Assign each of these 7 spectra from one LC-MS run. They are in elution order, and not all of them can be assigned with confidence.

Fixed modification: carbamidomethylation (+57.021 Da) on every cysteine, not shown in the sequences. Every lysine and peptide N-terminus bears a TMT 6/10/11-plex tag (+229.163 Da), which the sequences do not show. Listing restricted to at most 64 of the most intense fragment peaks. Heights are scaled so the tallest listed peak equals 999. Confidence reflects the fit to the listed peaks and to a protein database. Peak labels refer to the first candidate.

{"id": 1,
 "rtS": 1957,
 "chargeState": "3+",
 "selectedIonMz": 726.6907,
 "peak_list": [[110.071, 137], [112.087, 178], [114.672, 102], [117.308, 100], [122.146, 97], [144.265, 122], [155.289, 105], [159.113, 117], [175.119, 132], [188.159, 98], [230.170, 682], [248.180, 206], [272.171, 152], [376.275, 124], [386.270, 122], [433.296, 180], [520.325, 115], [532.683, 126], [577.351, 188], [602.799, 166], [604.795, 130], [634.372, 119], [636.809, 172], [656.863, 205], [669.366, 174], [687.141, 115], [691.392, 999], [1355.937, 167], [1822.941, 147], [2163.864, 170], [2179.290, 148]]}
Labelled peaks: y1 = 376.275, y2 = 433.296, y3 = 520.325, y4 = 577.351, y5 = 634.372, y6 = 691.392, b1 = 386.270, imm(R-17) = 112.087, tag ion = 230.170
Top candidate: RTNSTGGSS(+79.97)GSSVGGGSGK 0.20; alternatively RTNSTGGSSGS(+79.97)SVGGGSGK 0.20; alternatively RTNSTGGS(+79.97)SGSSVGGGSGK 0.15; alternatively RTNSTGGSSGSS(+79.97)VGGGSGK 0.15

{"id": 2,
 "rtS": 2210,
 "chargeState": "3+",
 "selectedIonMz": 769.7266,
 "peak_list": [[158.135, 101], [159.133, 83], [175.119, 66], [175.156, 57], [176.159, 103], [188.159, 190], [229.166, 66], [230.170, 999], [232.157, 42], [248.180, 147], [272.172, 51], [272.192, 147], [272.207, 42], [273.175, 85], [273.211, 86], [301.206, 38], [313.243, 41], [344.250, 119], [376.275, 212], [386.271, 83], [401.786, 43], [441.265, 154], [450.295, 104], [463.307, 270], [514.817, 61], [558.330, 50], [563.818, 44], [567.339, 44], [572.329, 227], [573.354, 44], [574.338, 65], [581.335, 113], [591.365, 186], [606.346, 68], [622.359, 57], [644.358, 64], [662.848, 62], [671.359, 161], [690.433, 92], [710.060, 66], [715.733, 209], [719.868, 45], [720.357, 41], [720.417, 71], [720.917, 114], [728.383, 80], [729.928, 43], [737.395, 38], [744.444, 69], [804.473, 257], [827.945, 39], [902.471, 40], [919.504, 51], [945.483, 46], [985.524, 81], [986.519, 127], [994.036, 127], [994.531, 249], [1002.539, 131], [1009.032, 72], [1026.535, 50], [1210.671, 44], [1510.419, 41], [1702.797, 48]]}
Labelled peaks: y1 = 376.275, y2 = 463.307, y2(2+) = 232.157, y3 = 591.365, y4 = 690.433, y5 = 804.473, y6 = 919.504, b1 = 386.271, y3-18 = 573.354, y3-17 = 574.338, y6-17 = 902.471, y7-64 = 1002.539, b4-98(2+) = 450.295, b5-98(2+) = 514.817, b6-98(2+) = 572.329, tag ion = 230.170
Top candidate: RSKS(+79.97)EDM(+15.99)DNVQSK 0.55; alternatively RS(+79.97)KSEDM(+15.99)DNVQSK 0.45
Organism: Homo sapiens

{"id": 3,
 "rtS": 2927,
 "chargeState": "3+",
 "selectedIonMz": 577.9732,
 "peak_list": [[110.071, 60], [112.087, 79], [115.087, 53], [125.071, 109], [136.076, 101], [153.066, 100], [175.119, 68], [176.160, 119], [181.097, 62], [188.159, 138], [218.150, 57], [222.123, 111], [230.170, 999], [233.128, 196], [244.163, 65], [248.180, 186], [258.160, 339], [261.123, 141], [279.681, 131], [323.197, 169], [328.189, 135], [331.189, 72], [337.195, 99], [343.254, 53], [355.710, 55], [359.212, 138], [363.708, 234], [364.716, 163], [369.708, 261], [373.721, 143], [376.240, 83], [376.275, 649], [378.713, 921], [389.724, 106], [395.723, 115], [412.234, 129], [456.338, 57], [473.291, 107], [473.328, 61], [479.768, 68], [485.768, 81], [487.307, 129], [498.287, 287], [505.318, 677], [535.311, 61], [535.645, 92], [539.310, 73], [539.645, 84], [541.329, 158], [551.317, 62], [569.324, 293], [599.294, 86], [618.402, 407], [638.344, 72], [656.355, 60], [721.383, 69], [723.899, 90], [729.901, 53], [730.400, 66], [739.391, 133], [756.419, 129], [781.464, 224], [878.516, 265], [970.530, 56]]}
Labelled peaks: y1 = 376.275, y2 = 505.318, y3 = 618.402, y4 = 781.464, y5 = 878.516, b1 = 359.212, b2(2+) = 258.160, b4(2+) = 337.195, y2-18 = 487.307, b2-17 = 498.287, b3-17 = 569.324, b4-17 = 656.355, b4-18(2+) = 328.189, b5-98 = 756.419, b5-98(2+) = 378.713, int(PY-28) = 233.128, int(PY) = 261.123, imm(R-17) = 112.087, imm(Y) = 136.076, tag ion = 230.170
Top candidate: ERAST(+79.97)PYIEK 0.65; alternatively ERAS(+79.97)TPYIEK 0.30
Organism: Homo sapiens

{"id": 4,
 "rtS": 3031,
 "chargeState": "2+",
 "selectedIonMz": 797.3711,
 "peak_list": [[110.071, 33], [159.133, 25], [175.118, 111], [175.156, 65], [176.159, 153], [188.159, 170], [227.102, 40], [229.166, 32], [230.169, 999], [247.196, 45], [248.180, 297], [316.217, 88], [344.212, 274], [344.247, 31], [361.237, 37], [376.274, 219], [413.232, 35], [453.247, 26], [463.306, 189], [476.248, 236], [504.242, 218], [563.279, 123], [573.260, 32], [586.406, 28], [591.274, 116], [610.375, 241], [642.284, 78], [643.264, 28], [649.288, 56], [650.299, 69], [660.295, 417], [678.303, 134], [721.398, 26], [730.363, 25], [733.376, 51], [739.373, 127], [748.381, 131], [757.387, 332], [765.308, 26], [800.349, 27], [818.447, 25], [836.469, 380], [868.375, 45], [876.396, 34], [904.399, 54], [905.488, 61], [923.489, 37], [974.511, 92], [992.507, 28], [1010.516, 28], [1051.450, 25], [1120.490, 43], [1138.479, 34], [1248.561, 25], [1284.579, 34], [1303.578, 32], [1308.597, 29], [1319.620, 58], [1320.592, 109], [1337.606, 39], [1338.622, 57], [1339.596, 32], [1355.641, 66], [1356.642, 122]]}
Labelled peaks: y1 = 376.274, y2 = 463.306, y3 = 610.375, y5 = 836.469, b1 = 344.212, b2 = 504.242, b3 = 591.274, y6-98 = 905.488, y6-98(2+) = 453.247, b3-18 = 573.260, b4-98 = 660.295, b8-98 = 1120.490, a1 = 316.217, a2 = 476.248, a3 = 563.279, parent-98(2+) = 748.381, int(PE) = 227.102, tag ion = 230.169
Top candidate: NCSS(+79.97)PEFSK 0.99
Modified residues: phosphorylation on S4; Precursor mass error: -2.2 ppm; Organism: Homo sapiens

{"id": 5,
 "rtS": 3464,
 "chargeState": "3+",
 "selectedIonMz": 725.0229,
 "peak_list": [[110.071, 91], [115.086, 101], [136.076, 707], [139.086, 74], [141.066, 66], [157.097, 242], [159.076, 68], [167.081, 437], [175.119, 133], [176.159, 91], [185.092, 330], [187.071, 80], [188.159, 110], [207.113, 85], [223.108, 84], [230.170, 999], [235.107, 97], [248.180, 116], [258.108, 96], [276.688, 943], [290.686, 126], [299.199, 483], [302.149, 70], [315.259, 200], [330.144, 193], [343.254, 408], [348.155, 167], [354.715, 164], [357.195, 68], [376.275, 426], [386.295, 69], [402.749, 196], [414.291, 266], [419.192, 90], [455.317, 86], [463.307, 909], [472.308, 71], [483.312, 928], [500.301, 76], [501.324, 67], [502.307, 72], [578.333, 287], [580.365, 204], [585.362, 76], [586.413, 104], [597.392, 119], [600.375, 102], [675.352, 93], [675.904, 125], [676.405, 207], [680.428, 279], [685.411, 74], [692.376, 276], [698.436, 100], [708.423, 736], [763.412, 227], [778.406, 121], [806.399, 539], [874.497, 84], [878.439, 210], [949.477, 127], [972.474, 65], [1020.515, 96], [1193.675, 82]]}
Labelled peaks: y1 = 376.275, y2 = 463.307, y3 = 578.333, y4 = 692.376, y5 = 763.412, y6 = 878.439, y7 = 949.477, y8 = 1020.515, b1 = 343.254, b2 = 414.291, b5 = 806.399, y4-17 = 675.352, b3-98 = 483.312, b4-98 = 580.365, b5-98 = 708.423, b7-18 = 972.474, a1 = 315.259, a2 = 386.295, a5 = 778.406, int(PS-28) = 157.097, int(AD-28) = 159.076, int(PS-18) = 167.081, int(PS) = 185.092, int(AD) = 187.071, int(YA-28) = 207.113, int(YA) = 235.107, int(AAD) = 258.108, int(PSY-18) = 330.144, int(PSY) = 348.155, int(PSYA) = 419.192, imm(Y) = 136.076, tag ion = 230.170
Top candidate: LAS(+79.97)PQPSYAADANDSK 0.99
Modified residues: phosphorylation on S3; Precursor mass error: -1.7 ppm; Organism: Homo sapiens

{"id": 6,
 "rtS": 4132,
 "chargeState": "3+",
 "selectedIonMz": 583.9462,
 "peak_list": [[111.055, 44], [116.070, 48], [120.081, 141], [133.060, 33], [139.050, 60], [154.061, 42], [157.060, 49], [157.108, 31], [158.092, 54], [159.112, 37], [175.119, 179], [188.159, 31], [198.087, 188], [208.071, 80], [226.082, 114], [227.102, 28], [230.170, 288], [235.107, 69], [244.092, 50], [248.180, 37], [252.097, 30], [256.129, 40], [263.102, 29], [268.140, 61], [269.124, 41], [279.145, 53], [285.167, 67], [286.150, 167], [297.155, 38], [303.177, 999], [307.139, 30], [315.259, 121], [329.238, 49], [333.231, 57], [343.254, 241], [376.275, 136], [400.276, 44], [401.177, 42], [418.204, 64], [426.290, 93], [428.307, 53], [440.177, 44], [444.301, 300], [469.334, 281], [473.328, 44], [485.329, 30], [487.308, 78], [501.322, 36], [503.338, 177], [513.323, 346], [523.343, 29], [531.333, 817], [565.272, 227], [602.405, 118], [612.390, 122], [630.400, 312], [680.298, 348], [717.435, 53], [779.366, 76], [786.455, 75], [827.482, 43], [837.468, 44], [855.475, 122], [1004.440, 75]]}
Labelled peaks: y1 = 175.119, y2 = 303.177, y3 = 418.204, y4 = 565.272, y5 = 680.298, y6 = 779.366, b1 = 343.254, b2 = 444.301, b3 = 531.333, b4 = 630.400, b5 = 717.435, y1-18 = 157.108, y1-17 = 158.092, y2-18 = 285.167, y2-17 = 286.150, y3-17 = 401.177, b2-18 = 426.290, b3-18 = 513.323, b4-18 = 612.390, b6-98 = 786.455, a1 = 315.259, a3 = 503.338, a4 = 602.405, int(DF-28) = 235.107, int(DQ) = 244.092, int(DF) = 263.102, imm(F) = 120.081, tag ion = 230.170
Top candidate: LTSVSS(+79.97)SVDFDQR 0.70; alternatively LTSVSSS(+79.97)VDFDQR 0.25
Organism: Homo sapiens

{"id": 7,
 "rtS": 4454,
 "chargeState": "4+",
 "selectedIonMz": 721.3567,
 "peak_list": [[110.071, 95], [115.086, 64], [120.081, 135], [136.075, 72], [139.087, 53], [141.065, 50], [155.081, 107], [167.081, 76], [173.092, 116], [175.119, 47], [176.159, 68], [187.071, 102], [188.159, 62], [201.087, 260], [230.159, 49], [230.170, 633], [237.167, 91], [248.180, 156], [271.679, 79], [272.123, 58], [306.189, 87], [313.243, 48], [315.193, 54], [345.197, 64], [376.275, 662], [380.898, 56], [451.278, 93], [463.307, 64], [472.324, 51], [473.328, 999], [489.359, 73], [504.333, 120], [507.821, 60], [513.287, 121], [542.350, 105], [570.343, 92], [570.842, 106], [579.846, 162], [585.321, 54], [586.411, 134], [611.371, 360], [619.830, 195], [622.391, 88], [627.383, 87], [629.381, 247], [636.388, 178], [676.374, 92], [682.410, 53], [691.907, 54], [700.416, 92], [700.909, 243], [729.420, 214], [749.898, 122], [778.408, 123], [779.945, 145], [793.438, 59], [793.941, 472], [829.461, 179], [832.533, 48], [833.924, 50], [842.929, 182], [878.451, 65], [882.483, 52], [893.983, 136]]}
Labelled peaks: y1 = 376.275, y2 = 473.328, y2(2+) = 237.167, b4 = 832.533, b7(2+) = 585.321, b10(2+) = 749.898, b11(2+) = 778.408, b12(2+) = 842.929, b13(2+) = 878.451, y3-98 = 542.350, y3-98(2+) = 271.679, y4-98 = 629.381, y4-98(2+) = 315.193, y5-98 = 700.416, y6-98 = 829.461, b5-98(2+) = 451.278, b6-98(2+) = 507.821, b8-98(2+) = 579.846, b8-18(2+) = 619.830, b9-98(2+) = 636.388, b9-18(2+) = 676.374, b10-98(2+) = 700.909, b11-98(2+) = 729.420, b12-98(2+) = 793.941, b12-18(2+) = 833.924, b14-98(2+) = 893.983, int(EA-28) = 173.092, int(EG) = 187.071, int(EA) = 201.087, int(AEA) = 272.123, tag ion = 230.170
Top candidate: SSKAS(+79.97)LGSLEGEAEAEASS(+79.97)PK 0.70; alternatively S(+79.97)SKASLGSLEGEAEAEASS(+79.97)PK 0.15; alternatively SS(+79.97)KASLGSLEGEAEAEASS(+79.97)PK 0.15
Organism: Homo sapiens

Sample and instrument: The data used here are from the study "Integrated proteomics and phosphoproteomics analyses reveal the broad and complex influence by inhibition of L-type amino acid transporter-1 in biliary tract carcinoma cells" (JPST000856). In terms of species, the sample is from Homo sapiens. Experimental condition: strain: KKU-213; material: biliary tract cancer cells; extract: IMAC phosphopeptide enrichment. Protease for the digest: trypsin. Spectra were acquired on Q Exactive.